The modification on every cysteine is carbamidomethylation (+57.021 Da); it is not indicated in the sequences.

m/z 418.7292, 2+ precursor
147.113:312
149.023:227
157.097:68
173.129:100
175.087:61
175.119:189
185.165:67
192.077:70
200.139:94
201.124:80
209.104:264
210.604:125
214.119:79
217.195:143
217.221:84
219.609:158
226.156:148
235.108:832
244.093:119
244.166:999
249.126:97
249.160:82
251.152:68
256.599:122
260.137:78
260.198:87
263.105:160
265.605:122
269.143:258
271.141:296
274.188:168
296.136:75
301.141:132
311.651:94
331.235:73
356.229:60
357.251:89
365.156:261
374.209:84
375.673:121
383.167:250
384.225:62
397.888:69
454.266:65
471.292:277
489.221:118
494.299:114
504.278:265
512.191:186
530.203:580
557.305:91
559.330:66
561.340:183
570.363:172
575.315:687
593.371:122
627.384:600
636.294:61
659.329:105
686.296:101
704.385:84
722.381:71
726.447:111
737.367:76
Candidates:
1. DQVYALK, 0.90
Modifications: none | Chemical formula: C38H61N9O12 | Calculated monoisotopic mass: 835.4440 Da | Matched intensity: 7% | Backbone bonds with an ion: 5 of 6 | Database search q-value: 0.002 | Neutral mass: 835.444 Da | Order not shown by the fragments: D1-Q2
Fragment ions: y1 147.113 | b2 244.093 | y2 260.198 | y3 331.235 | y4 494.299 | y5 593.371

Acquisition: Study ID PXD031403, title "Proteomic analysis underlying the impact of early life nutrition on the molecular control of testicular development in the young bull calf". The sample analysed here came from Bos taurus. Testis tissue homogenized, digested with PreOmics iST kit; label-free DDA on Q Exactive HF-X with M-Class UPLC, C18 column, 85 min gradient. Sample details: material: testes parenchyma. Enzyme: trypsin. Method used for fragmentation: HCD.